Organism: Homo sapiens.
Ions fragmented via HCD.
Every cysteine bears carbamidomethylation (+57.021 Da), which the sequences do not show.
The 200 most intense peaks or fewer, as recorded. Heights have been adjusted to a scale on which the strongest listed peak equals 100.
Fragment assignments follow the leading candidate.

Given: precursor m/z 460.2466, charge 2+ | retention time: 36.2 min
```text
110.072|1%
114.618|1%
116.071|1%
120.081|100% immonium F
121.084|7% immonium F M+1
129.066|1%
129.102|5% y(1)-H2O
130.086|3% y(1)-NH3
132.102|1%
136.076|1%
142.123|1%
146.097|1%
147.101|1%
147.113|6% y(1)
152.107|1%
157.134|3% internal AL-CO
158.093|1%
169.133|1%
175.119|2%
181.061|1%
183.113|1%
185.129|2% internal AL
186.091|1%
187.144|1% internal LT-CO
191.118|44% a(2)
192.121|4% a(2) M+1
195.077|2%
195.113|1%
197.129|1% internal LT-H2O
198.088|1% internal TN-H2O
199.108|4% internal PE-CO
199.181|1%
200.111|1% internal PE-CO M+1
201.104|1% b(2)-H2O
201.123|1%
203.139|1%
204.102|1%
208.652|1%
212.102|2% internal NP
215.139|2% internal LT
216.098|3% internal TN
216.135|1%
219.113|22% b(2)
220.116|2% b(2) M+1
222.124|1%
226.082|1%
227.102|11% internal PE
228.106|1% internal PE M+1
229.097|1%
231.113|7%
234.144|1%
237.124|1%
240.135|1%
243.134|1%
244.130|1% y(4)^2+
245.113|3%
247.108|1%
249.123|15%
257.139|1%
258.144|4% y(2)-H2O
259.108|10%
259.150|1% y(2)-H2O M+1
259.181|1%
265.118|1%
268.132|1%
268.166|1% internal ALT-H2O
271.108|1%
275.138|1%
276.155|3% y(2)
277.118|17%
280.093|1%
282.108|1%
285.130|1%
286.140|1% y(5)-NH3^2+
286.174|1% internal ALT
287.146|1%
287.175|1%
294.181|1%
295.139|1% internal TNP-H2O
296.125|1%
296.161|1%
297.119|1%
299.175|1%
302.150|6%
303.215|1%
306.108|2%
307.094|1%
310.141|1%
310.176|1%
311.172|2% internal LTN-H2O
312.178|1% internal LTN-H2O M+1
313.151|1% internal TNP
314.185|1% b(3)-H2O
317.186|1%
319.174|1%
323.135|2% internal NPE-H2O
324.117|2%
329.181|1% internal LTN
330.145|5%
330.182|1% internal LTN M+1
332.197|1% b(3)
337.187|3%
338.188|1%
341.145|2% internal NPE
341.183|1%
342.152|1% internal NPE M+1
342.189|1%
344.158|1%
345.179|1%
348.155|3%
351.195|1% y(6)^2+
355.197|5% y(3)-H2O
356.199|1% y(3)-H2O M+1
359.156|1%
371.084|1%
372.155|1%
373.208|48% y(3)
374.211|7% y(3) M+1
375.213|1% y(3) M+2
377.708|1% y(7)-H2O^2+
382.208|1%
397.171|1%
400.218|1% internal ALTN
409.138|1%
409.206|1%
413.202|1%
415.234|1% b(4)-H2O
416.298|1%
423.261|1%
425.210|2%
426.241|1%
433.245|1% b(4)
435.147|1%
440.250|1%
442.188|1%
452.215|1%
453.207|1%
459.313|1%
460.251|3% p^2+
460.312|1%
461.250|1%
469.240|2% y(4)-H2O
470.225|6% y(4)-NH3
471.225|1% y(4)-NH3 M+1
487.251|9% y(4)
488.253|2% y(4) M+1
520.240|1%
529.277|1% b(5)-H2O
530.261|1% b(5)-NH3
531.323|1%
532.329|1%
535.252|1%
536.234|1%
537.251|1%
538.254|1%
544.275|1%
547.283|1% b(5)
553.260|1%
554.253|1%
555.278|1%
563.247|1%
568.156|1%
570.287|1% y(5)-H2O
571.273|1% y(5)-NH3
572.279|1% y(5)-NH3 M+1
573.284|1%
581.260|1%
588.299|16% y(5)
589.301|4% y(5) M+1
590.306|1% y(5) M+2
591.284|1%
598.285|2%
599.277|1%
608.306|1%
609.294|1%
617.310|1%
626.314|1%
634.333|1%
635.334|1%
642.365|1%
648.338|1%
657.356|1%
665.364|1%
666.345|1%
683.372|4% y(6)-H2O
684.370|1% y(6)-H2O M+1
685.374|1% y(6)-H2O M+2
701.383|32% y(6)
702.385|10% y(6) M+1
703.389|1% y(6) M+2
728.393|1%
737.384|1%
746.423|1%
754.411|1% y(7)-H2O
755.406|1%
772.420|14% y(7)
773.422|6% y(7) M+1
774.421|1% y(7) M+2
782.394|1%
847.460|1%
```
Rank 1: FALTNPEK
Chance of being right: 99%
Calculated mass: 918.4811 Da
Precursor mass error: -2.6 ppm
Intensity explained: 77%
Bonds covered: 7 of 7
Source protein: Nucleotide exchange factor SIL1 (SIL1, Q9H173)
Protein positions: 38-45
Taxon: Homo sapiens